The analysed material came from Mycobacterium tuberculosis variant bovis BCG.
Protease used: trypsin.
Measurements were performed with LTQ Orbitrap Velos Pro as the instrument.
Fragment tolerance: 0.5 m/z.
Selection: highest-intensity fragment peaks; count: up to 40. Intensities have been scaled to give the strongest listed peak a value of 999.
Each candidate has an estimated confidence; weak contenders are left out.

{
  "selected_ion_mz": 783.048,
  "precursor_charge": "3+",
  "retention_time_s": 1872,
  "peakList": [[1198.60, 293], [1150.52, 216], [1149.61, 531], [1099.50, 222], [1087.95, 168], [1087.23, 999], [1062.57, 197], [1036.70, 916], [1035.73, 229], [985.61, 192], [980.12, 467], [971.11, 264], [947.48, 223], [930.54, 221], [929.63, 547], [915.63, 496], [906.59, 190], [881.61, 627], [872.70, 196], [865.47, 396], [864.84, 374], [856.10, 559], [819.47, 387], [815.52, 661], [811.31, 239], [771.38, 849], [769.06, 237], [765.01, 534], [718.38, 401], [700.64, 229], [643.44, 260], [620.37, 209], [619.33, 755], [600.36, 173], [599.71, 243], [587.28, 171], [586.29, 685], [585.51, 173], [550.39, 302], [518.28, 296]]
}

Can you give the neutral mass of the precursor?
Multiplying (m/z − 1.00728) by 3 gives a neutral mass of 2346.122 Da.

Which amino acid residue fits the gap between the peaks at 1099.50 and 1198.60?
The residue matching the gap of 99.10 is valine (V), residue mass 99.07.

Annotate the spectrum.
518.28 -> y4; 550.39 -> b10++; 586.29 -> b5; 587.28 -> b5 13C; 599.71 -> b11++; 619.33 -> y5; 620.37 -> y5 13C; 643.44 -> b12++; 718.38 -> y6; 765.01 -> b14++; 769.06 -> y14++; 811.31 -> b7; 815.52 -> b15++; 819.47 -> y7; 864.84 -> b16++; 881.61 -> y16++; 906.59 -> b17-H2O++; 915.63 -> b17++; 947.48 -> y8; 971.11 -> b18-H2O++; 980.12 -> b18++; 1036.70 -> b19++; 1062.57 -> y9; 1087.23 -> b20++; 1099.50 -> b10; 1149.61 -> y10; 1150.52 -> y10 13C; 1198.60 -> b11

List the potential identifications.
HGPFFPQC(pam)GGVSDQTVTELTR
How sure: strong, 85%
Competing matches: none found

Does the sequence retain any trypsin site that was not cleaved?
None were missed.

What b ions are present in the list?
b5, b7, b10, b11, b12, b14, b15, b16, b17, b18, b19 and b20.